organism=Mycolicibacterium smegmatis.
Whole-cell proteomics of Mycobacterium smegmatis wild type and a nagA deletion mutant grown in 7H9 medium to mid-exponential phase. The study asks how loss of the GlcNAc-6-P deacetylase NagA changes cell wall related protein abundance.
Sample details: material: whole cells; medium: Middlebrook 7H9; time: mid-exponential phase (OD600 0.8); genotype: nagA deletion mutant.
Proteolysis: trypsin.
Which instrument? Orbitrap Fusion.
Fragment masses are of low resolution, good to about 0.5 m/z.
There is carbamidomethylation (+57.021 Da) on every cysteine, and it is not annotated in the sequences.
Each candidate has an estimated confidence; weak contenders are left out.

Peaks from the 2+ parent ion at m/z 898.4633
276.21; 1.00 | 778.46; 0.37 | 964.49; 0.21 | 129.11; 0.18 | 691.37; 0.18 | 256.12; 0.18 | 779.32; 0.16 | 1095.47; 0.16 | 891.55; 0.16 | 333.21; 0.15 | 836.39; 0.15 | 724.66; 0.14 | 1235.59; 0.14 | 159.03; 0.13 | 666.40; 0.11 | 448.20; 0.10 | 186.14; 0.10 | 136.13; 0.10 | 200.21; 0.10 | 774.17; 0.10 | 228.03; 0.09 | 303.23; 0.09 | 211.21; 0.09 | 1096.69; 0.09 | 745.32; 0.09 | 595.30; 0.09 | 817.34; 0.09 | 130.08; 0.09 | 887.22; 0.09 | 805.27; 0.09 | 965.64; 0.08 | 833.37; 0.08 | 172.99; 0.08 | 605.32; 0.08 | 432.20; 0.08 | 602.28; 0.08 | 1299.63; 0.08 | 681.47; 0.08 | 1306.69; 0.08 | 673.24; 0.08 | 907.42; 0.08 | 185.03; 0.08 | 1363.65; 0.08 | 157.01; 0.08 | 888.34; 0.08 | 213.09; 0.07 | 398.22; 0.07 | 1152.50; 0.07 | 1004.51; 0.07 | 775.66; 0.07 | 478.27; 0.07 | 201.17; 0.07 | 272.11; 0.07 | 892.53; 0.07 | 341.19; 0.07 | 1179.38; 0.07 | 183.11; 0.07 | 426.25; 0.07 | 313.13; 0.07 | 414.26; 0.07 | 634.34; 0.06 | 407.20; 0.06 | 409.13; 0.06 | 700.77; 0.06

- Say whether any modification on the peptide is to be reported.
  Yes, it is modified: oxidation on M8.

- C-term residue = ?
  Arginine, written R.

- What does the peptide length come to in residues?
  19 residues in total.

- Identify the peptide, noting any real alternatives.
  VGVLGAGM[Oxidation]MGAGIAYVSAR - fairly confident, 95%; else VGVLGAGMM[Oxidation]GAGIAYVSAR - doubtful, 5%
The site of the modification is ambiguous.

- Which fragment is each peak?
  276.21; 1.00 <n/a> | 778.46; 0.37 <n/a> | 964.49; 0.21 <y10> | 129.11; 0.18 <a2> | 691.37; 0.18 <n/a> | 256.12; 0.18 <b3> | 779.32; 0.16 <n/a> | 1095.47; 0.16 <y11> | 891.55; 0.16 <n/a> | 333.21; 0.15 <y3> | 836.39; 0.15 <y8> | 724.66; 0.14 <n/a> | 1235.59; 0.14 <n/a> | 159.03; 0.13 <n/a> | 666.40; 0.11 <y6> | 448.20; 0.10 <n/a> | 186.14; 0.10 <n/a> | 136.13; 0.10 <immonium Y> | 200.21; 0.10 <n/a> | 774.17; 0.10 <n/a> | 228.03; 0.09 <a3 or y2-H2O> | 303.23; 0.09 <n/a> | 211.21; 0.09 <n/a> | 1096.69; 0.09 <n/a> | 745.32; 0.09 <n/a> | 595.30; 0.09 <y5> | 817.34; 0.09 <n/a> | 130.08; 0.09 <n/a> | 887.22; 0.09 <n/a> | 805.27; 0.09 <n/a> | 965.64; 0.08 <y10 13C> | 833.37; 0.08 <n/a> | 172.99; 0.08 <n/a> | 605.32; 0.08 <n/a> | 432.20; 0.08 <y4> | 602.28; 0.08 <n/a> | 1299.63; 0.08 <y13> | 681.47; 0.08 <n/a> | 1306.69; 0.08 <n/a> | 673.24; 0.08 <a8> | 907.42; 0.08 <y9> | 185.03; 0.08 <n/a> | 1363.65; 0.08 <n/a> | 157.01; 0.08 <n/a> | 888.34; 0.08 <n/a> | 213.09; 0.07 <n/a> | 398.22; 0.07 <a5> | 1152.50; 0.07 <n/a> | 1004.51; 0.07 <n/a> | 775.66; 0.07 <n/a> | 478.27; 0.07 <n/a> | 201.17; 0.07 <n/a> | 272.11; 0.07 <n/a> | 892.53; 0.07 <n/a> | 341.19; 0.07 <a4> | 1179.38; 0.07 <n/a> | 183.11; 0.07 <n/a> | 426.25; 0.07 <b5> | 313.13; 0.07 <n/a> | 414.26; 0.07 <y4-H2O> | 634.34; 0.06 <n/a> | 407.20; 0.06 <n/a> | 409.13; 0.06 <n/a> | 700.77; 0.06 <n/a>

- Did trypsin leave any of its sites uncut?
  None were missed.

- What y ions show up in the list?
  y3, y4, y5, y6, y8, y9, y10, y11 and y13.

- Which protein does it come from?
  3-hydroxyacyl-CoA dehydrogenase (MSMEG_5720, A0R465), residues 328 to 346.

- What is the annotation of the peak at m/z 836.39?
  mz=836.39; ion=y8; description=the last 8 residues (GIAYVSAR), charge 1+